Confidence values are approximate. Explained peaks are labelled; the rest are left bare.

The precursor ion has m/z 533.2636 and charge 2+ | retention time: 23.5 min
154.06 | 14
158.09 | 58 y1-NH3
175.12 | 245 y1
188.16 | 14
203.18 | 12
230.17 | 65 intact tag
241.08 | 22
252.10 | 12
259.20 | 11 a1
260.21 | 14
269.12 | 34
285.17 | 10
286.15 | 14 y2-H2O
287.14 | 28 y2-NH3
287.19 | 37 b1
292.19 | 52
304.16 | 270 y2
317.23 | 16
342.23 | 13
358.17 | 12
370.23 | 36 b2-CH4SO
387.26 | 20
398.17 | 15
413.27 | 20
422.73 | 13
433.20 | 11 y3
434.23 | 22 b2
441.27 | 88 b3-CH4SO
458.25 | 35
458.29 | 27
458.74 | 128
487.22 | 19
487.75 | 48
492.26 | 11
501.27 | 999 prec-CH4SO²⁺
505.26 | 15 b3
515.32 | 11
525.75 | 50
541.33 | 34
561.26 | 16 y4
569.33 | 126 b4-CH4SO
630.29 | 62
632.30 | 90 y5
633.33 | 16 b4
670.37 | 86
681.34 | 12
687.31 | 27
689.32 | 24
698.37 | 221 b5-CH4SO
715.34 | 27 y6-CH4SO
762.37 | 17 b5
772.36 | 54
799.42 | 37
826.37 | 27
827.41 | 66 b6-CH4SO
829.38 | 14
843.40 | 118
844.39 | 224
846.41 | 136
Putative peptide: (+229.16)-GM(+15.99)AQEER, 0.99
Formula: C39[13C]4H73N12[15N]O16S
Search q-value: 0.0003
From protein: ATP-dependent RNA helicase DDX39A (DDX39A, O00148)
Neutral mass: 1064.513 Da
Order taken from the database: none

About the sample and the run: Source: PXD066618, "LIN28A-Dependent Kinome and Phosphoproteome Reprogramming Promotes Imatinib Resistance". The origin of the sample is Homo sapiens. The sample: material: cells; medium: IMDM with GlutaMAX and 10% fetal bovine serum; extract: pSer/pThr phosphopeptides (Ti4+-IMAC). The protease used was trypsin. Mass spectrometer Q Exactive Plus, fragmentation HCD.